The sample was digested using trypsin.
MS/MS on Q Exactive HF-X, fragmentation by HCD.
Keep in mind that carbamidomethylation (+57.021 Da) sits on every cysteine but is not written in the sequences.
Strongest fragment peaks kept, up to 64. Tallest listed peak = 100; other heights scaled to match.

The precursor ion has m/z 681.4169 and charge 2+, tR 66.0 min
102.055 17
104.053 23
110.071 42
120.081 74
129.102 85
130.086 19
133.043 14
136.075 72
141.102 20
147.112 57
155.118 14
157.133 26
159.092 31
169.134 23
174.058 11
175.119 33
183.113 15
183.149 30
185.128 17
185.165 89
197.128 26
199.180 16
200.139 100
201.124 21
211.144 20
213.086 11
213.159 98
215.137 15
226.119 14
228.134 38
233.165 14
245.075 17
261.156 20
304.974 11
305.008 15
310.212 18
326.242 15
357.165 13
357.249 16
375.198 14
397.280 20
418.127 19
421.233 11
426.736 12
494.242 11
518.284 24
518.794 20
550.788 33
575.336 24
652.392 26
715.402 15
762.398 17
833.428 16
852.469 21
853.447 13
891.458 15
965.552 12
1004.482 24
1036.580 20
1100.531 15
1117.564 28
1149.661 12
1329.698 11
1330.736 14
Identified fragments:
110.071,H immonium
129.102,y1-H2O
130.086,y1-NH3
147.112,y1
185.165,a2
213.159,b2
261.156,y2
326.242,b3
375.198,y3
397.280,b4
426.736,y7^2
518.794,y9^2
575.336,y10^2
715.402,y6
852.469,y7
965.552,y8
1036.580,y9
1149.661,y10
First choice: VIIALHNLINNK
Conf.: 0.99
Chemical formula: C62H108N18O16 | Calculated mass: 1360.8191 Da | Mass error: +0.1 ppm | Explained intensity: 36% | Bond coverage: 8 of 11 | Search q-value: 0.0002 | Neutral mass: 1360.819 Da